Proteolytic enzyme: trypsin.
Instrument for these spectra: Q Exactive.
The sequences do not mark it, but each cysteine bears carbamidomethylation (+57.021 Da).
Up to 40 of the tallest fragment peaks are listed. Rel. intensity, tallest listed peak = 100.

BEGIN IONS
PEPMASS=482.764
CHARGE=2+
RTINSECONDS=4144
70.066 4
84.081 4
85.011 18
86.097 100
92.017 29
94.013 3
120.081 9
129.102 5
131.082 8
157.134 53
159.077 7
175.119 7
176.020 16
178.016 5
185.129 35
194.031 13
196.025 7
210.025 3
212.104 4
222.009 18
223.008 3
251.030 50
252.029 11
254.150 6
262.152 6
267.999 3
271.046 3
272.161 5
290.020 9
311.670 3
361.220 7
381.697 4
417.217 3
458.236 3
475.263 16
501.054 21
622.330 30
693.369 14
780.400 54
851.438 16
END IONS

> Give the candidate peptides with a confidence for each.
1. LASAFNVSR (99%)

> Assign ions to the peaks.
86.097 is imm(L/I), 120.081 is imm(F), 131.082 is AS-28 internal, 157.134 is a2, 159.077 is AS internal, 175.119 is y1, 185.129 is b2, 254.150 is b3-18, 262.152 is y2, 272.161 is b3, 311.670 is y5(2+), 361.220 is y3, 381.697 is y7-18(2+), 417.217 is y8-18(2+), 458.236 is y4-17, 475.263 is y4, 622.330 is y5, 693.369 is y6, 780.400 is y7, 851.438 is y8

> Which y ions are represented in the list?
y1, y2, y3, y4, y5, y6, y7 and y8.

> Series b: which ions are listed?
b2 and b3.